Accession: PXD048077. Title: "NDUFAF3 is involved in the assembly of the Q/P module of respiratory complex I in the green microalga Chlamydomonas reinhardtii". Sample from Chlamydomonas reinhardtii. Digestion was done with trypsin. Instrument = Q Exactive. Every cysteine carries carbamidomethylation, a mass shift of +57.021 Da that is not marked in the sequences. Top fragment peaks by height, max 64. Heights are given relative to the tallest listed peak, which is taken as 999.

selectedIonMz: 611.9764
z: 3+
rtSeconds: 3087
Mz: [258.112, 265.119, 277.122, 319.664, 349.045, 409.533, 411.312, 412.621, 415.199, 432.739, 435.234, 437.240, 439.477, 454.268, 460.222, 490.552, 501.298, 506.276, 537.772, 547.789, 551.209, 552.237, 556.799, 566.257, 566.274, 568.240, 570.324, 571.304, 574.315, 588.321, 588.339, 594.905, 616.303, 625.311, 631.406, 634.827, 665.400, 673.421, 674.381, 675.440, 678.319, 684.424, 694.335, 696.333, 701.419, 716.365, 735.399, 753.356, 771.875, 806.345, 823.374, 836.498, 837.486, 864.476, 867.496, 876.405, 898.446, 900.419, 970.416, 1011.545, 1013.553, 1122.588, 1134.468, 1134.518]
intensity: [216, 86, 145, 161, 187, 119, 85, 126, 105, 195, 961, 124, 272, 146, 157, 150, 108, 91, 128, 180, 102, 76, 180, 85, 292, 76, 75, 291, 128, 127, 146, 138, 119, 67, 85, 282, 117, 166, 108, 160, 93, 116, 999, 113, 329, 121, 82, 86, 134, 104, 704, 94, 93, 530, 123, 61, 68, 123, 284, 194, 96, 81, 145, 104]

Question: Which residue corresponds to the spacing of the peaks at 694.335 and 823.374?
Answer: Between the peaks lies a gap of 129.039, matching glutamate (E), for which the residue mass is 129.043.

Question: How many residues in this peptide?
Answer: Peptide length = 15 residues.

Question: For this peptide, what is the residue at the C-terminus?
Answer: Arginine, symbol R.

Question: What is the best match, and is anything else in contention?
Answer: KISATSIYFEQMPYR
Estimated confidence: very strong

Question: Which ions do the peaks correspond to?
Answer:
435.234: y3
566.274: y4
694.335: y5
823.374: y6
753.356: y12 2+
501.298: b5
588.339: b6
701.419: b7
864.476: b8
432.739: b8 2+
1011.545: b9
506.276: b9 2+
634.827: b11 2+
806.345: y6-NH3
570.324: b6-H2O
571.304: b6-NH3
1122.588: b10-H2O
673.421: a7
568.240: int YFEQ

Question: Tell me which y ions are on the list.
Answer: y3, y4, y5, y6 and y12.

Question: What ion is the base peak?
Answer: The ion observed at m/z 694.335 is y5. It represents the last 5 residues (QMPYR), charge 1+.

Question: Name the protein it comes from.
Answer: Serine hydroxymethyltransferase (shmt, Q8W4V3), residues 194 to 208.